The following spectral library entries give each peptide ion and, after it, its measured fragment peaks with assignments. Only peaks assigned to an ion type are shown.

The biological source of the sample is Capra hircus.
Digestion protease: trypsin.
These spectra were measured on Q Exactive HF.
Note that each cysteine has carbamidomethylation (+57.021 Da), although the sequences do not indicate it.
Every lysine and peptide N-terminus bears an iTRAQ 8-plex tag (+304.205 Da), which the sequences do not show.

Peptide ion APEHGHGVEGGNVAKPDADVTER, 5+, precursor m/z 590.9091
<pre>
102.055 10.9 "immonium E"
110.071 42.9 "immonium H"
157.097 9.5 "internal GV"
175.119 35.2 "y(1)"
185.092 12.8 "internal PD-CO"
195.088 9.0 "internal HG"
213.087 21.3 "internal PD"
305.209 37.1 "cleaved tag"
376.246 91.2 "b(1)"
399.152 17.4 "internal PDAD"
405.210 14.8 "y(3)"
451.713 22.3 "y(8)(2+)"
467.245 23.9 "b(6)(2+)"
482.901 11.1 "b(12)(3+)"
495.755 78.2 "b(7)(2+)"
504.272 42.6 "y(4)"
545.290 33.8 "b(8)(2+)"
602.345 19.5 "b(3)"
609.811 35.1 "b(9)(2+)"
619.307 12.5 "y(5)"
638.320 13.0 "b(10)(2+)"
666.832 42.4 "b(11)(2+)"
667.861 30.0 "y(9)(2+)"
690.343 58.1 "y(6)"
703.380 25.2 "y(10)(2+)"
715.343 11.7 "b(12)-NH3(2+)"
723.853 100.0 "b(12)(2+)"
739.395 11.2 "b(4)"
796.422 15.4 "b(5)"
805.371 33.7 "y(7)"
902.422 88.7 "y(8)"
</pre>
Est. probability: 0.99